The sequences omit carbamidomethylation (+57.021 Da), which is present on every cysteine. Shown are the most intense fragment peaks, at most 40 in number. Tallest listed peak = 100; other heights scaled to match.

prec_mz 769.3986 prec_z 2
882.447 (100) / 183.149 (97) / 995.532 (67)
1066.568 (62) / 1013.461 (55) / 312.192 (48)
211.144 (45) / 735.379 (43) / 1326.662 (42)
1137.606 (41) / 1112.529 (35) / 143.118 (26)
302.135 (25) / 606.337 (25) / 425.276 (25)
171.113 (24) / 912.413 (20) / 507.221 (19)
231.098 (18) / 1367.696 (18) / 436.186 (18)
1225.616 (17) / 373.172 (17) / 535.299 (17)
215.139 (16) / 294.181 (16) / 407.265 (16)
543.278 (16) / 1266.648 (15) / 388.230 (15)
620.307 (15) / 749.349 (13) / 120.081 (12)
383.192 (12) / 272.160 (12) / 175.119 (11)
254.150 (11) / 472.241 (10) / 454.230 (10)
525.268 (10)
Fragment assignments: 882.447 = y8, 995.532 = y9, 1066.568 = y10, 735.379 = y7, 1137.606 = y11, 143.118 = a2, 302.135 = internal TEA, 606.337 = y6, 171.113 = b2, 231.098 = internal TE, 1367.696 = y13, 373.172 = internal TEAA, 535.299 = y5, 543.278 = b6, 1266.648 = y12, 388.230 = y4, 120.081 = imm. F, 383.192 = b4-18, 272.160 = b3, 175.119 = y1, 254.150 = b3-18, 472.241 = b5, 454.230 = b5-18, 525.268 = b6-18
Rank 1: AVTEAALFEAFGGVR
ID confidence: probable, 90%
Mods: none
Formula: C70H108N18O21
Calculated monoisotopic mass: 1536.7936 Da
Precursor mass error: -7.1 ppm
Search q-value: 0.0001
Residues the ladder does not order: A1-V2, G12-V14

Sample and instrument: Cleaved with trypsin. Acquisition details: instrument Orbitrap Exploris 480, fragmentation HCD.